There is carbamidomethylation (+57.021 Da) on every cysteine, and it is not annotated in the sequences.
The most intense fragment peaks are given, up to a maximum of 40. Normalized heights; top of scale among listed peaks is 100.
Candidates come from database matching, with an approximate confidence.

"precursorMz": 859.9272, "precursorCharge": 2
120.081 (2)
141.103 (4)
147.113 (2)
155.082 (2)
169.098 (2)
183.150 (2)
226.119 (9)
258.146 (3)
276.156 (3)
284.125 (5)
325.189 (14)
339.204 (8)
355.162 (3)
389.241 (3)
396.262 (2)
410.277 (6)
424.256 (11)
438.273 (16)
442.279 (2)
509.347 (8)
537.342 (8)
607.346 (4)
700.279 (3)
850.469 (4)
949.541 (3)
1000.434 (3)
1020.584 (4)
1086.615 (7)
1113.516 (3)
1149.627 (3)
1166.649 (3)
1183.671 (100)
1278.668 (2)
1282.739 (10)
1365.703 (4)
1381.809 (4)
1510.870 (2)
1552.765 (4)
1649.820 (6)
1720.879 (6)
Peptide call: APGESEEAVEIAFLEK, 0.90
PTMs: none
Theoretical neutral mass: 1717.8410 Da
Error: -0.7 ppm
Intensity explained: 13%
Cleavages seen: 8 of 15
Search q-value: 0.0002
Taxon: Streptomyces rimosus
Marked peaks: 147.113 = y1, 276.156 = y2, 389.241 = y3, 607.346 = y5, 169.098 = b2, 226.119 = b3, 355.162 = b4, 700.279 = b7, 258.146 = y2-H2O, 141.103 = a2, 120.081 = imm F

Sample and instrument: Sample from Streptomyces rimosus subsp. rimosus. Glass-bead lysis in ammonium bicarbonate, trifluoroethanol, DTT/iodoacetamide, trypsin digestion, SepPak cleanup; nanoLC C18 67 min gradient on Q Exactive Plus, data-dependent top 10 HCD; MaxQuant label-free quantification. Experimental condition: material: cells. Protease: trypsin. Where isotope peaks gave a fragment's charge, it was converted to its singly charged m/z.